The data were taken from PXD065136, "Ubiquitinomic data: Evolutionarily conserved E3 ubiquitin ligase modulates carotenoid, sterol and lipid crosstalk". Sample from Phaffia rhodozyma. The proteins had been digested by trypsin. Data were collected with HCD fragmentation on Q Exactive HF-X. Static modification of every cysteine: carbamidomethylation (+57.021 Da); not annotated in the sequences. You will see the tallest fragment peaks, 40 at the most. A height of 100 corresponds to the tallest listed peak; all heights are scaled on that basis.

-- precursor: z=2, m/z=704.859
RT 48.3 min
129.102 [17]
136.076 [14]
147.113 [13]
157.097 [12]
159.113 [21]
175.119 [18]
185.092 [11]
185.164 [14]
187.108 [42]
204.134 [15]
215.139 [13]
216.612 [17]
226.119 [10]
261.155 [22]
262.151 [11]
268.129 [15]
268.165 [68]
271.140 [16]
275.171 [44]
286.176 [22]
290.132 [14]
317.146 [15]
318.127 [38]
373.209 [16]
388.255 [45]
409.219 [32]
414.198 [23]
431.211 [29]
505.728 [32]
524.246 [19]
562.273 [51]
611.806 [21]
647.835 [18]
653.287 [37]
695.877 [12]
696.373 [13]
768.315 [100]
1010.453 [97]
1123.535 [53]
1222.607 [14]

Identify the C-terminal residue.
Arginine [R].

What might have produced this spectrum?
{"VSVLK[GG]DEDFSR": "99%"}

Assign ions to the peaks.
{"159.113": "a2", "175.119": "y1", "187.108": "b2", "262.151": "y2", "268.165": "b3-H2O", "286.176": "b3", "409.219": "y3", "505.728": "y7²⁺", "524.246": "y4", "562.273": "y8²⁺", "611.806": "y9²⁺", "653.287": "y5", "768.315": "y6", "1010.453": "y7", "1123.535": "y8", "1222.607": "y9"}

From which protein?
UspA (A0A0F7SSN1), residues 64 to 74 (other genes whose proteins hold it: 1).